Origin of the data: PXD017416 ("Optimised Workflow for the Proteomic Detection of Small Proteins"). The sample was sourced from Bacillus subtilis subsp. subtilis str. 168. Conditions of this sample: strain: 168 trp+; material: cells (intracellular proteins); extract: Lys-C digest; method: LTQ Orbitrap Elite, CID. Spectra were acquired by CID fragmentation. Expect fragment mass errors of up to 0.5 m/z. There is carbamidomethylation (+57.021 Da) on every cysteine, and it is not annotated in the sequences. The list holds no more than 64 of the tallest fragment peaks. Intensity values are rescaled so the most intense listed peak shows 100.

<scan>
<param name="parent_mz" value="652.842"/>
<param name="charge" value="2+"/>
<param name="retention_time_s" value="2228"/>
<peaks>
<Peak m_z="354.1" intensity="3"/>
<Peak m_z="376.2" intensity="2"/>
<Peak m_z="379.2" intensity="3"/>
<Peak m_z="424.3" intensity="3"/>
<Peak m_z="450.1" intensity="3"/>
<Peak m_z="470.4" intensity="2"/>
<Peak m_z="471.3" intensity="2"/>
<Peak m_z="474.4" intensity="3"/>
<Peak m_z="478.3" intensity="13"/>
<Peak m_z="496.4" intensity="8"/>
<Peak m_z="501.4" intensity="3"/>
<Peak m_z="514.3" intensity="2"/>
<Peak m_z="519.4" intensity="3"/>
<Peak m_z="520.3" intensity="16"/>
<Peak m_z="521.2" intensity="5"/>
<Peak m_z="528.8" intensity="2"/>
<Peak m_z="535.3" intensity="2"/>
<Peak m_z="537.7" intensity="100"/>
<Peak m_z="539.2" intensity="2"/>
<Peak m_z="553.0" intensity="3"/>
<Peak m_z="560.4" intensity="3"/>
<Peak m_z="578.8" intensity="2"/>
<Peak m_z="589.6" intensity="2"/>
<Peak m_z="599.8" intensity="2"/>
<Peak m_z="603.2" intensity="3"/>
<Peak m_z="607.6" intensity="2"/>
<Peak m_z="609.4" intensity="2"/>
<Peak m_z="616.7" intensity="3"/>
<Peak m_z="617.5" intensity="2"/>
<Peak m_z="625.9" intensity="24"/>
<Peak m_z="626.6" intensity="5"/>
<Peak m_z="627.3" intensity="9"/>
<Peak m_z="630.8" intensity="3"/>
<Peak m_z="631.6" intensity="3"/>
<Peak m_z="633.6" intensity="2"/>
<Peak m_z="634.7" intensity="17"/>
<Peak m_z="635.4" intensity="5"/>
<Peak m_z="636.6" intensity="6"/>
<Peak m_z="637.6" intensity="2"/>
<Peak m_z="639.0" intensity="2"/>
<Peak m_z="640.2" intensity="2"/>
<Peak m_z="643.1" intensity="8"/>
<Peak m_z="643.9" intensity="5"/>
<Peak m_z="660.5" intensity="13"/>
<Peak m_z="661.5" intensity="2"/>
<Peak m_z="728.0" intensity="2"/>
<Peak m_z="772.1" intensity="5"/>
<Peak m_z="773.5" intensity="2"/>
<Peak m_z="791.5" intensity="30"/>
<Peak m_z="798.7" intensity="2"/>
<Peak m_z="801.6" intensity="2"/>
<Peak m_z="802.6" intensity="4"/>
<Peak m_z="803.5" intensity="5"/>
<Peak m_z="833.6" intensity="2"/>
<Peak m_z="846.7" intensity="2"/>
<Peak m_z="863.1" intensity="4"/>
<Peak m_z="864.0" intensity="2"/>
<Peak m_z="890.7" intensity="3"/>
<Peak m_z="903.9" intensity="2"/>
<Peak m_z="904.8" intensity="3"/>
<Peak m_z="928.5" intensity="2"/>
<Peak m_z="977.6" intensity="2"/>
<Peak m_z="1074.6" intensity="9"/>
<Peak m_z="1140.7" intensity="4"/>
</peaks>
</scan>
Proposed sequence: ETPSVMGETLIK
Confidence in the match: high
Explained intensity: 47%; Bond coverage: 6 of 11; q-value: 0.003; Observed mass: 1303.669 Da; Termini: one end was not made by the enzyme
Labelled peaks:
474.4  y_4+
660.5  y_6+
791.5  y_7+
890.7  y_8+
977.6  y_9+
1074.6  y_10+
537.7  y_10++
514.3  b_5+
773.5  y_7-H2O+
496.4  b_5-H2O+
627.3  b_6-H2O+
1140.7  b_11-H2O+
661.5  y_6+ isotope